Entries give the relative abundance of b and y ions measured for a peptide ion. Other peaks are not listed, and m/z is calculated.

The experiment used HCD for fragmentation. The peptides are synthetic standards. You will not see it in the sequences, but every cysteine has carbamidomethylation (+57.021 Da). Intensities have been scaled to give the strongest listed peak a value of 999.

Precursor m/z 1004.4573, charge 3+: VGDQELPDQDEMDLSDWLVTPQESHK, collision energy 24
147.113;14 = y(1) / 272.124;40 = b(3) / 284.172;21 = y(2)
363.182;14 = y(6) 2+ / 371.204;21 = y(3) / 400.183;55 = b(4)
413.706;24 = y(7) 2+ / 463.241;18 = y(8) 2+ / 500.246;14 = y(4)
519.783;26 = y(9) 2+ / 529.225;146 = b(5) / 612.822;47 = y(10) 2+
628.305;16 = y(5) / 642.309;413 = b(6) / 670.336;15 = y(11) 2+
713.852;29 = y(12) 2+ / 725.358;339 = y(6) / 770.394;15 = y(13) 2+
826.405;412 = y(7) / 854.389;12 = b(8) / 925.474;313 = y(8)
957.949;13 = y(16) 2+ / 982.448;24 = b(9) / 1015.462;25 = y(17) 2+
1038.558;143 = y(9) / 1079.491;36 = y(18) 2+ / 1137.005;37 = y(19) 2+
1185.531;999 = y(20) 2+ / 1224.637;51 = y(10) / 1242.073;185 = y(21) 2+
1306.595;53 = y(22) 2+ / 1339.664;30 = y(11) / 1357.558;15 = b(12)
1426.696;62 = y(12) / 1472.585;32 = b(13) / 1539.780;20 = y(13)
1585.669;20 = b(14) / 1787.728;68 = b(16)

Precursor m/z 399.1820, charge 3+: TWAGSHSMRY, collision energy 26
182.081;81 = y(1) / 288.134;126 = b(2) / 347.160;114 = y(5) 2+
390.677;83 = y(6) 2+ / 419.187;158 = y(7) 2+ / 454.706;999 = y(8) 2+
469.223;27 = y(3) / 547.745;168 = y(9) 2+ / 556.255;177 = y(4)
693.314;44 = y(5) / 780.346;21 = y(6) / 837.367;52 = y(7)
908.404;13 = y(8)

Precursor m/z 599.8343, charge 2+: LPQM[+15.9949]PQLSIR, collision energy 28
175.119;33 = y(1) / 211.144;55 = b(2) / 288.203;12 = y(2)
339.203;47 = b(3) / 357.219;65 = y(6) 2+ / 375.235;46 = y(3)
430.737;11 = y(7) 2+ / 486.238;122 = b(4) / 488.319;21 = y(4)
494.766;81 = y(8) 2+ / 543.292;999 = y(9) 2+ / 616.378;15 = y(5)
711.349;11 = b(6) / 713.430;469 = y(6) / 824.433;9 = b(7)
860.466;141 = y(7) / 911.466;3 = b(8) / 988.524;128 = y(8)
1024.550;3 = b(9) / 1085.577;21 = y(9)

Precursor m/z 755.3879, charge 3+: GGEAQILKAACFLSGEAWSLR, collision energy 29
175.119;215 = y(1) / 315.130;58 = b(4) / 375.235;128 = y(3)
443.188;114 = b(5) / 550.282;86 = b(11) 2+ / 556.273;189 = b(6)
561.314;274 = y(4) / 583.304;86 = y(10) 2+ / 632.352;248 = y(5)
669.357;150 = b(7) / 761.394;147 = y(6) / 818.416;501 = y(7)
854.946;193 = y(15) 2+ / 868.489;148 = b(9) / 905.448;999 = y(8)
911.488;190 = y(16) 2+ / 939.526;135 = b(10) / 975.517;143 = y(17) 2+
1018.532;240 = y(9) / 1165.600;104 = y(10)

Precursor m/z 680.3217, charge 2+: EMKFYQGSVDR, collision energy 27
175.119;222 = y(1) / 261.090;57 = b(2) / 290.146;38 = y(2)
389.185;76 = b(3) / 476.246;64 = y(4) / 486.233;13 = y(8) 2+
533.268;447 = y(5) / 536.254;253 = b(4) / 550.280;827 = y(9) 2+
615.800;375 = y(10) 2+ / 661.326;459 = y(6) / 699.317;91 = b(5)
824.390;924 = y(7) / 827.376;43 = b(6) / 971.458;999 = y(8)
1099.553;167 = y(9) / 1185.525;40 = b(10)

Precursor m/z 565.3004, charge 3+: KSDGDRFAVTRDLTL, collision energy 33
132.102;111 = y(1) / 216.134;12 = b(2) / 233.150;37 = y(2)
330.159;12 = b(6) 2+ / 331.161;10 = b(3) / 503.210;9 = b(5)
596.346;92 = y(10) 2+ / 617.320;7 = b(11) 2+ / 653.859;6 = y(11) 2+
674.834;29 = b(12) 2+ / 682.370;302 = y(12) 2+ / 718.409;41 = y(6)
731.376;22 = b(13) 2+ / 739.884;199 = y(13) 2+ / 781.900;24 = b(14) 2+
783.400;999 = y(14) 2+ / 817.478;19 = y(7) / 888.515;18 = y(8)
1035.583;18 = y(9)

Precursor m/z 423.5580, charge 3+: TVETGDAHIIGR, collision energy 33
175.119;709 = y(1) / 201.123;999 = b(2) / 232.140;418 = y(2)
298.187;426 = y(5) 2+ / 333.706;488 = y(6) 2+ / 345.224;838 = y(3)
391.219;218 = y(7) 2+ / 406.183;149 = b(8) 2+ / 419.730;211 = y(8) 2+
458.309;603 = y(4) / 470.254;558 = y(9) 2+ / 534.775;163 = y(10) 2+
595.367;526 = y(5) / 666.405;322 = y(6) / 781.432;173 = y(7)
838.453;427 = y(8)

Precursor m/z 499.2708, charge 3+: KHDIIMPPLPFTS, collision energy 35
104.052;317 = imm(M) / 106.050;999 = y(1) / 207.098;959 = y(2)
266.161;121 = b(2) / 304.182;153 = b(5) 2+ / 354.166;26 = y(3)
369.702;130 = b(6) 2+ / 381.188;102 = b(3) / 418.228;667 = b(7) 2+
451.219;167 = y(4) / 466.755;800 = b(8) 2+ / 494.272;261 = b(4)
523.297;674 = b(9) 2+ / 564.303;37 = y(5) / 571.823;324 = b(10) 2+
607.356;540 = b(5) / 645.357;61 = b(11) 2+ / 661.356;35 = y(6)
695.881;21 = b(12) 2+ / 738.397;598 = b(6) / 758.408;226 = y(7)
835.449;74 = b(7) / 932.502;34 = b(8) / 1045.586;558 = b(9)

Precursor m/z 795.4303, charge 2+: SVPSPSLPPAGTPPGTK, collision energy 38
147.113;24 = y(1) / 187.108;30 = b(2) / 248.160;15 = y(2)
284.160;13 = b(3) / 305.182;19 = y(3) / 371.193;102 = b(4)
402.235;95 = y(4) / 413.227;92 = y(9) 2+ / 461.753;373 = y(10) 2+
499.287;826 = y(5) / 600.335;35 = y(6) / 610.338;8 = y(13) 2+
657.357;64 = y(7) / 728.394;50 = y(8) / 825.446;222 = y(9)
922.499;999 = y(10) / 1035.583;32 = y(11) / 1122.615;25 = y(12)
1219.668;41 = y(13) / 1306.700;15 = y(14)

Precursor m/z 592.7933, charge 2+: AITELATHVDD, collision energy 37
134.045;190 = y(1) / 185.128;999 = b(2) / 249.072;173 = y(2)
286.176;304 = b(3) / 329.146;20 = y(6) 2+ / 348.140;40 = y(3)
385.688;23 = y(7) 2+ / 415.219;198 = b(4) / 485.199;794 = y(4)
528.303;23 = b(5) / 586.247;474 = y(5) / 657.284;434 = y(6)
770.368;498 = y(7) / 837.446;24 = b(8) / 899.411;131 = y(8)
1000.458;418 = y(9)

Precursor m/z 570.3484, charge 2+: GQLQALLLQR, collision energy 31
175.119;92 = y(1) / 186.087;844 = b(2) / 299.171;212 = b(3)
303.178;127 = y(2) / 416.262;291 = y(3) / 421.266;24 = y(7) 2+
427.230;20 = b(4) / 477.808;43 = y(8) 2+ / 498.267;38 = b(5)
529.346;410 = y(4) / 611.351;32 = b(6) / 642.430;488 = y(5)
713.467;999 = y(6) / 724.435;19 = b(7) / 841.525;807 = y(7)
954.609;594 = y(8)

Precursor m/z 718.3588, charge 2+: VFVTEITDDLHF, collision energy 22
166.086;370 = y(1) / 247.144;782 = b(2) / 303.145;82 = y(2)
346.213;300 = b(3) / 416.229;75 = y(3) / 447.260;160 = b(4)
531.256;57 = y(4) / 545.756;63 = y(9) 2+ / 576.303;190 = b(5)
595.290;240 = y(10) 2+ / 646.283;173 = y(5) / 668.825;123 = y(11) 2+
689.387;163 = b(6) / 747.331;571 = y(6) / 860.415;552 = y(7)
905.461;60 = b(8) / 989.457;320 = y(8) / 1090.505;999 = y(9)
1189.573;699 = y(10)

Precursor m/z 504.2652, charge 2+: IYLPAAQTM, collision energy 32
150.058;999 = y(1) / 251.106;576 = y(2) / 277.155;854 = b(2)
390.239;128 = b(3) / 558.329;221 = b(5) / 618.292;316 = y(6)